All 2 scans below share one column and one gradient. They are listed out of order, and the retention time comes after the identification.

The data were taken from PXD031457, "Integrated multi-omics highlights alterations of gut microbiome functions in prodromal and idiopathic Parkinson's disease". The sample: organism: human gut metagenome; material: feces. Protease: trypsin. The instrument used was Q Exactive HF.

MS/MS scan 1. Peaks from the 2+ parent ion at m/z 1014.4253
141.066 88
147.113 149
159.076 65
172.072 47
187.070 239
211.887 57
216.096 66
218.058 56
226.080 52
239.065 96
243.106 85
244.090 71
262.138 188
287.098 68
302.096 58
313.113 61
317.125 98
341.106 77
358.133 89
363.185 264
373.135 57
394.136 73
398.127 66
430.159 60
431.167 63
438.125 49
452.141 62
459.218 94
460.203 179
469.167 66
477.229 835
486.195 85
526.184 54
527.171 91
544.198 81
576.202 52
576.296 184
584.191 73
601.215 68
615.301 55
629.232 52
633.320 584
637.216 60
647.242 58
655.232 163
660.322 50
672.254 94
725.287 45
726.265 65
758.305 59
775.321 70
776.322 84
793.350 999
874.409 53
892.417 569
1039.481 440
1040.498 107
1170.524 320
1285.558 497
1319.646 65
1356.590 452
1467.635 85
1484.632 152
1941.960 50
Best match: ADAN[Deamidated]GNQADMFVC[Carbamidomethyl]GVNTDK - almost certain
Annotated peaks:
147.11 → y1
159.08 → a2
172.07 → internal GN
187.07 → b2
216.10 → internal NT
218.06 → internal C[Carbamidomethyl]G
243.11 → internal NQ
244.09 → internal AN[Deamidated]G
262.14 → y2
287.10 → internal N[Deamidated]GN
302.10 → internal DAN[Deamidated]
317.13 → internal VC[Carbamidomethyl]G
358.13 → internal AN[Deamidated]GN
363.19 → y3
373.14 → b4
394.14 → internal DMF
430.16 → b5
431.17 → internal C[Carbamidomethyl]GVN
459.22 → y4-H2O
460.20 → y4-NH3
477.23 → y4
526.18 → b6-H2O
527.17 → b6-NH3
544.20 → b6
576.30 → y5
615.30 → y6-H2O
633.32 → y6
655.23 → b7-NH3
672.25 → b7
725.29 → b8-H2O
726.27 → b8-NH3
776.32 → y7-NH3
793.35 → y7
874.41 → y8-H2O
892.42 → y8
1039.48 → y9
1040.50 → y9 isotope
1170.52 → y10
1285.56 → y11
1356.59 → y12
1467.64 → y13-NH3
1484.63 → y13
Elution time: 69.3 minutes

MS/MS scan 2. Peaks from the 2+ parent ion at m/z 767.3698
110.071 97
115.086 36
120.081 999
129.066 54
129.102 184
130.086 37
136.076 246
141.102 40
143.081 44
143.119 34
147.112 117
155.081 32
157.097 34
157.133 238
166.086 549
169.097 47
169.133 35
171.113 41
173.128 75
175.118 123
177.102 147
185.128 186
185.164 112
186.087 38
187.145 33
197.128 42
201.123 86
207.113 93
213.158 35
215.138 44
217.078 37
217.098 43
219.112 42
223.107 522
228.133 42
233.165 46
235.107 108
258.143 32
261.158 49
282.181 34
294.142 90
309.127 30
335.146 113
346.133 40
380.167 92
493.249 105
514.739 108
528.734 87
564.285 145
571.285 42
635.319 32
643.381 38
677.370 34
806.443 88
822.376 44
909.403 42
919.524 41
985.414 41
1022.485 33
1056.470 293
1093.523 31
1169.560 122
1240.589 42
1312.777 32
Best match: FSEEAIGHNALAAGF - almost certain
Annotated peaks:
110.07 → immonium H
115.09 → internal AA-CO
120.08 → immonium F
129.07 → internal AG
143.08 → internal AA
143.12 → internal IG-CO
157.13 → internal AI-CO
166.09 → y1
171.11 → internal IG
185.13 → internal AI
186.09 → internal NA
207.11 → a2
217.08 → internal SE
217.10 → b2-H2O
223.11 → y2
235.11 → b2
294.14 → y3
309.13 → internal GHN
346.13 → b3-H2O
380.17 → internal GHNA
528.73 → b10++
985.41 → b9
1056.47 → b10
1169.56 → b11
1240.59 → b12
Elution time: 89.9 minutes